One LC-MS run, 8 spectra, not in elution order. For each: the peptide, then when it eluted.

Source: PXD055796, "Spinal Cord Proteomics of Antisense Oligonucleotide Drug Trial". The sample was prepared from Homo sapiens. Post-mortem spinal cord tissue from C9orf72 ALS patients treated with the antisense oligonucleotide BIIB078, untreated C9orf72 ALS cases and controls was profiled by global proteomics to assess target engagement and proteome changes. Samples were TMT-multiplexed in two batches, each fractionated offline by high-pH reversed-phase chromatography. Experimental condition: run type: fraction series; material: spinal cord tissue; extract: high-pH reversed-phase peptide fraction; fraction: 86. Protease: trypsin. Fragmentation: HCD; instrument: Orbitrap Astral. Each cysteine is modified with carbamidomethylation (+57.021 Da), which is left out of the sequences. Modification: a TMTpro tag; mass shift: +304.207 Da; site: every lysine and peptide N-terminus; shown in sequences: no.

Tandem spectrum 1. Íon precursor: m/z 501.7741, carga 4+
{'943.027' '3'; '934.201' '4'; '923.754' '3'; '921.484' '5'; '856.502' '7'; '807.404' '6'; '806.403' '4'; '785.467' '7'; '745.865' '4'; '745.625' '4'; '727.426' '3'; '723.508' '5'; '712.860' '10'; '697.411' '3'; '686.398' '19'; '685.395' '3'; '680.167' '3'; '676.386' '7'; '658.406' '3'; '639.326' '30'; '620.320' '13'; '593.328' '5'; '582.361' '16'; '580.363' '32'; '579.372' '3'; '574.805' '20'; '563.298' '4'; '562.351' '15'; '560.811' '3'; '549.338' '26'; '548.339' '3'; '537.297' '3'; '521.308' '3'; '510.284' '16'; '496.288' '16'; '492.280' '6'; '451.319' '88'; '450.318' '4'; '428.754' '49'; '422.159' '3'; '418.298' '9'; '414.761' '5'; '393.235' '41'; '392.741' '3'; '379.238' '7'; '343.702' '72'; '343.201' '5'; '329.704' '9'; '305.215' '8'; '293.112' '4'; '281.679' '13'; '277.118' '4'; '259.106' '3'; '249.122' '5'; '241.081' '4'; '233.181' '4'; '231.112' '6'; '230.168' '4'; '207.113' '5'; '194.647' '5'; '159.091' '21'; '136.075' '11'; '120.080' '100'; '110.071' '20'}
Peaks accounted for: 451.32 -> y1 +K | 580.36 -> y2 +E | 727.43 -> y3 +F | 418.30 -> b1 +L | 549.34 -> b2 +M | 686.40 -> b3 +H | 343.70 -> b3²⁺ | 785.47 -> b4 +V | 393.24 -> b4²⁺ | 856.50 -> b5 +A | 428.75 -> b5²⁺ | 510.28 -> b6²⁺ +Y | 574.81 -> b7²⁺ +E | 639.33 -> b8²⁺ +E | 712.86 -> b9²⁺ +F | 562.35 -> y2-H2O | 281.68 -> y2-H2O²⁺ | 658.41 -> a3 | 249.12 -> internal-EF-CO | 259.11 -> internal-EF-H2O | 277.12 -> internal-EF | 293.11 -> internal-YE | 110.07 -> imm. H | 120.08 -> imm. F | 136.08 -> imm. Y | 305.22 -> tag ion
Leading candidate: LMHVAYEEFEK 0.99
Eluted at 8.5 min

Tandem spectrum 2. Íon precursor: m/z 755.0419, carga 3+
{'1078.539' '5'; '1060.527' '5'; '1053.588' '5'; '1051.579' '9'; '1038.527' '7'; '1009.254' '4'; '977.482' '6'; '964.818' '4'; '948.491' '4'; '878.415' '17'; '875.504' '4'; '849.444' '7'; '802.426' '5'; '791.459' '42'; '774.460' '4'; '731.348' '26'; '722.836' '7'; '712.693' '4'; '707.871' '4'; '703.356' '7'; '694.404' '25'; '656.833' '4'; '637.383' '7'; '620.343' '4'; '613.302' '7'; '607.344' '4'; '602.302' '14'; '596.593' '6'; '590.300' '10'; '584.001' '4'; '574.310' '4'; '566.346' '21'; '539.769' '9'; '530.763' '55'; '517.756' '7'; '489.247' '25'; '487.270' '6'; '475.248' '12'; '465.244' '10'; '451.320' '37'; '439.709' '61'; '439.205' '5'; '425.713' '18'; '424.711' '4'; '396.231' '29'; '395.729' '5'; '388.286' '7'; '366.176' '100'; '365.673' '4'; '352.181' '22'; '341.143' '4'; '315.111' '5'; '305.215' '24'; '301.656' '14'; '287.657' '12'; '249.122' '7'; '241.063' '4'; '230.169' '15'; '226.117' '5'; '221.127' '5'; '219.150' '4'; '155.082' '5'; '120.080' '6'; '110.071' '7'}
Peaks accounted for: 451.32 -> y1 +K | 566.35 -> y2 +D | 637.38 -> y3 +A | 694.40 -> y4 +G | 791.46 -> y5 +P | 396.23 -> y5²⁺ | 1038.53 -> y7 +SC | 465.24 -> b1 +C | 602.30 -> b2 +H | 301.66 -> b2²⁺ | 731.35 -> b3 +E | 366.18 -> b3²⁺ | 878.42 -> b4 +F | 439.71 -> b4²⁺ | 977.48 -> b5 +V | 489.25 -> b5²⁺ | 1078.54 -> b6 +T | 539.77 -> b6²⁺ | 613.30 -> b7²⁺ +F | 1060.53 -> b6-H2O | 530.76 -> b6-H2O²⁺ | 574.31 -> a2 | 703.36 -> a3 | 155.08 -> internal-PG | 221.13 -> internal-TF-CO | 226.12 -> internal-PGA | 249.12 -> internal-TF | 315.11 -> internal-CPG | 341.14 -> internal-PGAD | 110.07 -> imm. H | 120.08 -> imm. F | 305.22 -> tag ion
Leading candidate: CHEFVTFSCPGADK 0.99
Eluted at 5.4 min

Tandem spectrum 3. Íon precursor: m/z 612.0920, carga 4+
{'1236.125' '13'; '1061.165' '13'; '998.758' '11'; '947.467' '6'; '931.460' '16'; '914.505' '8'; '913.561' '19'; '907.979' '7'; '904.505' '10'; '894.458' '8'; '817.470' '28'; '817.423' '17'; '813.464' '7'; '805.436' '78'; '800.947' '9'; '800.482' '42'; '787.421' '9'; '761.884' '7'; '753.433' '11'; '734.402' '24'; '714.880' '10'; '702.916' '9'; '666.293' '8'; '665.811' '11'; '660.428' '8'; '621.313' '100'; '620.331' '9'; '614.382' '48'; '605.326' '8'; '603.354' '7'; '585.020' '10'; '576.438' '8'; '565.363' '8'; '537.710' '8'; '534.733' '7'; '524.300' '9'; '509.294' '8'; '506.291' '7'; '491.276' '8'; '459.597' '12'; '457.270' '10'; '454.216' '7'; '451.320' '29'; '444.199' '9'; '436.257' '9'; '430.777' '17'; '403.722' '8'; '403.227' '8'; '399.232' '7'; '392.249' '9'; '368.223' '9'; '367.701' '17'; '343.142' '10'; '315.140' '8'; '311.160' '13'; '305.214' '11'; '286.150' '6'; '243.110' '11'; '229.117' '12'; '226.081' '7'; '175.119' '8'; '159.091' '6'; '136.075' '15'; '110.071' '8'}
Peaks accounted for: 451.32 -> y1 +K | 614.38 -> y2 +Y | 800.48 -> y4 +SV | 913.56 -> y5 +I | 714.88 -> y10²⁺ | 392.25 -> b1 +S | 506.29 -> b2 +N | 621.31 -> b3 +D | 734.40 -> b4 +L | 805.44 -> b5 +A | 904.51 -> b6 +V | 787.42 -> b5-H2O | 229.12 -> internal-DL | 243.11 -> internal-NQ | 136.08 -> imm. Y | 305.21 -> tag ion
Leading candidate: SNDLAVLDASNQISVYK 0.99
Eluted at 10.9 min

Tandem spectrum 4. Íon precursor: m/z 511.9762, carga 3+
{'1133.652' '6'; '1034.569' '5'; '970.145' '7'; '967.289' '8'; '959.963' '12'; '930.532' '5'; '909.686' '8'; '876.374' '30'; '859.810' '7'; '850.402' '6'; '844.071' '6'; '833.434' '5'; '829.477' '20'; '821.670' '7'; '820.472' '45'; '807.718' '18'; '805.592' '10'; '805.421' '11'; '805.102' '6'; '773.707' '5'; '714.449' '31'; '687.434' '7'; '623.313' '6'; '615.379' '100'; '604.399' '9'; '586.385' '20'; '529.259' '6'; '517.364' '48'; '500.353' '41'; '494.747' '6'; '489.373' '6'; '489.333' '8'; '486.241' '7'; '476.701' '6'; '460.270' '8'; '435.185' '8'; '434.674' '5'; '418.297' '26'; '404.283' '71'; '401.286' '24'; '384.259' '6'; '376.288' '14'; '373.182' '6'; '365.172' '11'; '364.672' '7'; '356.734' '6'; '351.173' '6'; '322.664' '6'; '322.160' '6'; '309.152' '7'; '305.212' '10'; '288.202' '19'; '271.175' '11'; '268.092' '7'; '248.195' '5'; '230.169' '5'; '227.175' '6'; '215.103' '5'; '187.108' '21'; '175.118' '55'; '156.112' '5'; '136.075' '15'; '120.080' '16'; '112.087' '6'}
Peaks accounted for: 175.12 -> y1 +R | 288.20 -> y2 +L | 401.29 -> y3 +I | 500.35 -> y4 +V | 615.38 -> y5 +D | 714.45 -> y6 +V | 829.48 -> y7 +D | 930.53 -> y8 +T | 404.28 -> b1 +V | 517.36 -> b2 +L | 604.40 -> b3 +S | 820.47 -> b5 +TD | 1034.57 -> b7 +VD | 271.18 -> y2-NH3 | 384.26 -> y3-NH3 | 586.39 -> b3-H2O | 687.43 -> b4-H2O | 376.29 -> a1 | 489.37 -> a2 | 187.11 -> internal-DV-CO | 215.10 -> internal-DV | 227.18 -> internal-IL | 112.09 -> imm. R-NH3 | 305.21 -> tag ion
Leading candidate: VLSTDVDVILR 0.99
Eluted at 11.6 min

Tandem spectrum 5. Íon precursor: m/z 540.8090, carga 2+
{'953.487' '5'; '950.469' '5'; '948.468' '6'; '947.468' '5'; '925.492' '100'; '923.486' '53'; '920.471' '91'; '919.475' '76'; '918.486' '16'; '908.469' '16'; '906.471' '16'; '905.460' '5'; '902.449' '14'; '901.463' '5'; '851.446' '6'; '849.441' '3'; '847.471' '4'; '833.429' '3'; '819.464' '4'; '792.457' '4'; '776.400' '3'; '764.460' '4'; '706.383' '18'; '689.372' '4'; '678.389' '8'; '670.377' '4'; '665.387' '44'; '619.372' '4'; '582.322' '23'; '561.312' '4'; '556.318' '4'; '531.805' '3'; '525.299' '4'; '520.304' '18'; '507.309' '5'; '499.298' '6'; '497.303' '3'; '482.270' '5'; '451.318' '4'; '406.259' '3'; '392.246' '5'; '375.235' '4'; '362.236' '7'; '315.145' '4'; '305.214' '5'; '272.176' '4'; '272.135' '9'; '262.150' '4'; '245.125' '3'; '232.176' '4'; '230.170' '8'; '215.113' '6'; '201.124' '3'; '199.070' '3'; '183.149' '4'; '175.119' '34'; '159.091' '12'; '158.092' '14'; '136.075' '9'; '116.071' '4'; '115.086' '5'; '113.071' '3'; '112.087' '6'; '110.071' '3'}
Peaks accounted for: 175.12 -> y1 +R | 499.30 -> y5 | 556.32 -> y6 +G | 362.24 -> b1 +G | 525.30 -> b2 +Y | 582.32 -> b3 +G | 792.46 -> b5 +PL | 158.09 -> y1-NH3 | 215.11 -> y2-NH3 | 272.14 -> y3-NH3 | 482.27 -> y5-NH3 | 497.30 -> a2 | 764.46 -> a5 | 531.81 -> precursor-H2O²⁺ | 112.09 -> imm. R-NH3 | 136.08 -> imm. Y | 305.21 -> tag ion
Leading candidate: GYGPLGGR 0.98
Eluted at 2.6 min

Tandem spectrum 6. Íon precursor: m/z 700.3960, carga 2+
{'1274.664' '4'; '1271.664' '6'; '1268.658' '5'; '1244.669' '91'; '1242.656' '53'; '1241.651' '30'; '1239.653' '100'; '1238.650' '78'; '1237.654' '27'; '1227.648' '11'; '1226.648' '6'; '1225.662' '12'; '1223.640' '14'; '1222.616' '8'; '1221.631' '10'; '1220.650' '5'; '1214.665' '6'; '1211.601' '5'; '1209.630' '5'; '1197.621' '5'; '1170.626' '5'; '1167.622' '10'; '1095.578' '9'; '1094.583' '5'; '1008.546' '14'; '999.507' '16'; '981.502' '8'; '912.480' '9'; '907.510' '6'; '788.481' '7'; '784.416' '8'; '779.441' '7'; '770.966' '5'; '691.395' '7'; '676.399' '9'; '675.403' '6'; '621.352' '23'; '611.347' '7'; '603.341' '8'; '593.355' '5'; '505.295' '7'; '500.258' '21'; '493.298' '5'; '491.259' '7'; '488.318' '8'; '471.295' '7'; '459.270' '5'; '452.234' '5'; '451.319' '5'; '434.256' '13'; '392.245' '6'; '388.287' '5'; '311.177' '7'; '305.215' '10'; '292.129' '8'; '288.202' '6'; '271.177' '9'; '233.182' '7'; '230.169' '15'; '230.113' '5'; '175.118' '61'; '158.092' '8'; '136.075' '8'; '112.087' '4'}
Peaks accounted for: 175.12 -> y1 +R | 288.20 -> y2 +L | 488.32 -> y4 +SL | 779.44 -> y6 +YQ | 907.51 -> y7 +Q | 1008.55 -> y8 +T | 392.25 -> b1 +S | 493.30 -> b2 +T | 621.35 -> b3 +Q | 784.42 -> b4 +Y | 912.48 -> b5 +Q | 999.51 -> b6 +S | 1225.66 -> b8 +LL | 158.09 -> y1-NH3 | 271.18 -> y2-NH3 | 471.30 -> y4-NH3 | 603.34 -> b3-H2O | 981.50 -> b6-H2O | 1094.58 -> b7-H2O | 1095.58 -> b7-NH3 | 593.36 -> a3 | 691.40 -> precursor-H2O²⁺ | 112.09 -> imm. R-NH3 | 136.08 -> imm. Y | 305.22 -> tag ion
Leading candidate: STQYQSLLR 0.99
Eluted at 4.2 min

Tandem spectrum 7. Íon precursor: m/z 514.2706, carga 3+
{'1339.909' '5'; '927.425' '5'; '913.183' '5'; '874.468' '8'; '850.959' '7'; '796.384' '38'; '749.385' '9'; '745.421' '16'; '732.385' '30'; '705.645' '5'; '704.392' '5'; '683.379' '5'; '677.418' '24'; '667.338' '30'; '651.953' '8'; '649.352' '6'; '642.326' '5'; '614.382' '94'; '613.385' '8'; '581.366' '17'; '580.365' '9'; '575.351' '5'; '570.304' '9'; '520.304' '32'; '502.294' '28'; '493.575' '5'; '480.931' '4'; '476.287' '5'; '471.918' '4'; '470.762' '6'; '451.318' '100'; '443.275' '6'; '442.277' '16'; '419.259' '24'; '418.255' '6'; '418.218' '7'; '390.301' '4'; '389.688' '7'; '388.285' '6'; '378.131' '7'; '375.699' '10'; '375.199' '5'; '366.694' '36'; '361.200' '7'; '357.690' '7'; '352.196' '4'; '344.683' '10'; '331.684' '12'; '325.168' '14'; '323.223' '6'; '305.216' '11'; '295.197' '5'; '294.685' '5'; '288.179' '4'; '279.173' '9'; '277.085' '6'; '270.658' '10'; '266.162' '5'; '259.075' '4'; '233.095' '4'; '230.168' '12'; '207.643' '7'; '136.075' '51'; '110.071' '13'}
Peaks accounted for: 451.32 -> y1 +K | 614.38 -> y2 +Y | 745.42 -> y3 +M | 874.47 -> y4 +E | 419.26 -> b1 +N | 520.30 -> b2 +T | 667.34 -> b3 +M(ox) | 796.38 -> b4 +E | 927.43 -> b5 +M | 502.29 -> b2-H2O | 732.39 -> b4-CH4SO | 259.08 -> internal-M(ox)E-H2O | 277.09 -> internal-M(ox)E | 378.13 -> internal-TM(ox)E | 136.08 -> imm. Y | 305.22 -> tag ion
Leading candidate: NTM(ox)EMYK 0.99
Eluted at 2.5 min

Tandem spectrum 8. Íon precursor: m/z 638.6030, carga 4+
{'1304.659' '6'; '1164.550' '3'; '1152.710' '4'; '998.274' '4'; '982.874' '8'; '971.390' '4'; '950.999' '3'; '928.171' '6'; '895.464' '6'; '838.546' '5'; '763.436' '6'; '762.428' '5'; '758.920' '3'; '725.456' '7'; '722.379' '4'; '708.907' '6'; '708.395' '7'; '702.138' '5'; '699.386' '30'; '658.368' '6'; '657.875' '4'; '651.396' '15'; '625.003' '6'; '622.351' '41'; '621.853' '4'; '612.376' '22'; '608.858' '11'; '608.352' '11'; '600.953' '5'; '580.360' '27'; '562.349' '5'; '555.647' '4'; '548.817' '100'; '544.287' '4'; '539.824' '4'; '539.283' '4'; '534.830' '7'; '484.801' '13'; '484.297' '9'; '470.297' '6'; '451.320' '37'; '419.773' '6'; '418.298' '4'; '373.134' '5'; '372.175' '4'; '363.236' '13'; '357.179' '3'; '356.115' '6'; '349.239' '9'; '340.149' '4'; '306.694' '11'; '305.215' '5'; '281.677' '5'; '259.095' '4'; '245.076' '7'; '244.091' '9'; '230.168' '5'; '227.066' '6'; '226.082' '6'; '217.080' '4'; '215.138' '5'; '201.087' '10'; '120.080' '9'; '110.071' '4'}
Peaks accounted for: 451.32 -> y1 +K | 580.36 -> y2 +E | 651.40 -> y3 +A | 895.46 -> y5 +DE | 418.30 -> b1 +L | 612.38 -> b3 +GH | 306.69 -> b3²⁺ | 725.46 -> b4 +I | 363.24 -> b4²⁺ | 838.55 -> b5 +L | 419.77 -> b5²⁺ | 484.30 -> b6²⁺ +E | 548.82 -> b7²⁺ +E | 622.35 -> b8²⁺ +F | 657.88 -> b9²⁺ +A | 708.40 -> b10²⁺ +T | 951.00 -> b14²⁺ | 562.35 -> y2-H2O | 281.68 -> y2-H2O²⁺ | 762.43 -> y4-H2O | 699.39 -> b10-H2O²⁺ | 201.09 -> internal-EA | 215.14 -> internal-TL | 217.08 -> internal-DE-CO | 227.07 -> internal-DE-H2O | 244.09 -> internal-QD | 245.08 -> internal-DE | 372.18 -> internal-LEE | 373.13 -> internal-QDE | 110.07 -> imm. H | 120.08 -> imm. F | 305.22 -> tag ion
Leading candidate: LGHILEEFATLQDEAEK 0.99
Eluted at 14.2 min